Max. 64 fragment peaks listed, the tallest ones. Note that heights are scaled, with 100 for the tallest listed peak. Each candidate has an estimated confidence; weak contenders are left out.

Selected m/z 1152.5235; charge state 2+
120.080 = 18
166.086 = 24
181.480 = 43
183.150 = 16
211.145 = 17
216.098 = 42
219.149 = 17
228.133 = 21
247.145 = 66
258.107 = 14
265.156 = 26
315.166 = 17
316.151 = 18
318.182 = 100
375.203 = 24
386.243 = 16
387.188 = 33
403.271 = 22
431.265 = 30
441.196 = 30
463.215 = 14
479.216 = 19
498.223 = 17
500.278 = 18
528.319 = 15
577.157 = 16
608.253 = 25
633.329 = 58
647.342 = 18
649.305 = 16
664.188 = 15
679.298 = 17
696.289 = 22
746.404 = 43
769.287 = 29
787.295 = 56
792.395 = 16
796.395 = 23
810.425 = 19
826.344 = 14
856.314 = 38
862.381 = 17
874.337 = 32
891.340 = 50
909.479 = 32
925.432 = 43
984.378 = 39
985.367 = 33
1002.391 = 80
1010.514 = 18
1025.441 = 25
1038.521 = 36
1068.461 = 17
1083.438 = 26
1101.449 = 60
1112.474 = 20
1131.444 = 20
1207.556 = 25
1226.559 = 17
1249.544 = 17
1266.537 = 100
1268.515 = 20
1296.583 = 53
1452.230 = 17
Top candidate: FVAISDLYEPIDDGC(cam)ESQVF, probability 0.99
Modifications: carbamidomethylation on C15
Mass error: +0.9 ppm
Explained intensity: 38%
Bond coverage: 10 of 19
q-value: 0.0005
From protein: Rab GDP dissociation inhibitor alpha (GDI1, P31150)
Species: Homo sapiens
Fragment matches: 120.08 -> Imm-F | 166.09 -> y1 | 219.15 -> a2 | 247.15 -> b2 | 265.16 -> y2 | 315.17 -> internal SQV | 316.15 -> internal ISD | 318.18 -> b3 | 375.20 -> y3-H2O | 387.19 -> internal AISD | 403.27 -> a4 | 431.27 -> b4 | 463.22 -> y4-NH3 | 479.22 -> internal SDLY | 498.22 -> internal PIDDG | 633.33 -> b6 | 746.40 -> b7 | 826.34 -> y7 | 909.48 -> b8 | 1038.52 -> b9 | 1266.54 -> y11

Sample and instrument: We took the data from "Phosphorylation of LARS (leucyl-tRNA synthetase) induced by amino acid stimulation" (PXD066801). Biological source: Homo sapiens. Sample details: strain: HEK293T; material: cells; genotype: overexpression of FLAG-tagged LARS; extract: anti-FLAG affinity purification, in-gel digest of LARS band. The proteins underwent trypsin digestion. These spectra were measured on Orbitrap Eclipse.